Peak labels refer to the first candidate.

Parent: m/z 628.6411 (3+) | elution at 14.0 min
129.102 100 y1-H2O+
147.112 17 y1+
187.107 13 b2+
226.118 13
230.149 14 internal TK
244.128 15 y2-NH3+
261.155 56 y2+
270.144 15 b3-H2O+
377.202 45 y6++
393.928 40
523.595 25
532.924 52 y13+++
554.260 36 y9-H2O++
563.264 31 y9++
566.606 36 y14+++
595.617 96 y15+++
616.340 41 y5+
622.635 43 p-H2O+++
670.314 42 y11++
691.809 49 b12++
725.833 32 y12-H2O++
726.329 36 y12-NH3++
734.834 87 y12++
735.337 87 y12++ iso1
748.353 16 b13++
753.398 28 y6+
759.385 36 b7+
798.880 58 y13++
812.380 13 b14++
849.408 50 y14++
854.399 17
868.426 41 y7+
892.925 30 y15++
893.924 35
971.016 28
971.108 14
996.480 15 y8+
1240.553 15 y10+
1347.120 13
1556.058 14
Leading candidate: VSTKEVDEQDHNIQNK
P(correct): 0.99
Modified residues: none
Formula: C77H126N24O31
Calculated mass: 1882.9021 Da
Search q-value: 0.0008
Measured neutral mass: 1882.901 Da
Order not fixed by the main ion series: none

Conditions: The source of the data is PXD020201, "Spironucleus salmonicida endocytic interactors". In terms of species, the sample is from Spironucleus salmonicida. Conditions of this sample: extract: native anti-HA co-immunoprecipitation eluate. Cleaved with trypsin. Measured on Orbitrap Fusion Lumos.